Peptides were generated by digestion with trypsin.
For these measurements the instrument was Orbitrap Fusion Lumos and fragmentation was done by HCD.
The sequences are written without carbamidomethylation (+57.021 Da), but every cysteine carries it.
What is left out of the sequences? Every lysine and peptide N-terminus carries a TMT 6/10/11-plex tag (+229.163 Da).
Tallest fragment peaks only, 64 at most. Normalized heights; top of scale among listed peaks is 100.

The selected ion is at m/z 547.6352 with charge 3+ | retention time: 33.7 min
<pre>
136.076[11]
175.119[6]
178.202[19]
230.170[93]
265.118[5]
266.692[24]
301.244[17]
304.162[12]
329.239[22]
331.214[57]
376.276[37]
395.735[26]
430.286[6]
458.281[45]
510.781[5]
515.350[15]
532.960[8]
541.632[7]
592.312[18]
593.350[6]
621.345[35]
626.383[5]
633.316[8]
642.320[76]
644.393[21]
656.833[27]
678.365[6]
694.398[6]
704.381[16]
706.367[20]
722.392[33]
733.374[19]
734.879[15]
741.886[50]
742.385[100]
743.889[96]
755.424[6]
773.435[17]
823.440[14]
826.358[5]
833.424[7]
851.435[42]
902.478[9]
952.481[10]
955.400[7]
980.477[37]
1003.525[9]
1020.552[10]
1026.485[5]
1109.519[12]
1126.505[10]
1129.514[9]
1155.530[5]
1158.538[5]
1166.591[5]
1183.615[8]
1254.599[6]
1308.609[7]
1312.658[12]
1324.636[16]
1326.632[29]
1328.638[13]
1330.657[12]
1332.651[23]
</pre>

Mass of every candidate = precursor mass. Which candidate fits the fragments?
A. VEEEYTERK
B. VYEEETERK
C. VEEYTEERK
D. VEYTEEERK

D
Matches among the b and y ions: 12 for A, 12 for B, 14 for C and 18 for D.

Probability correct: 99%
Fragment matches: {"136.076": "immonium Y", "230.170": "whole tag", "265.118": "internal YT", "266.692": "y(2)^2+", "301.244": "a(1)", "329.239": "b(1)", "331.214": "y(3)^2+", "376.276": "y(1)", "395.735": "y(4)^2+", "430.286": "a(2)", "458.281": "b(2)", "510.781": "y(6)^2+", "515.350": "y(2)-17", "541.632": "p-18^3+", "592.312": "y(7)^2+", "593.350": "a(3)", "621.345": "b(3)", "633.316": "b(8)^2+", "644.393": "y(3)-17", "656.833": "y(8)^2+", "694.398": "a(4)", "704.381": "b(4)-18", "722.392": "b(4)", "773.435": "y(4)-17", "823.440": "a(5)", "833.424": "b(5)-18", "851.435": "b(5)", "902.478": "y(5)-17", "952.481": "a(6)", "980.477": "b(6)", "1003.525": "y(6)-17", "1020.552": "y(6)", "1109.519": "b(7)", "1166.591": "y(7)-17", "1183.615": "y(7)", "1312.658": "y(8)"}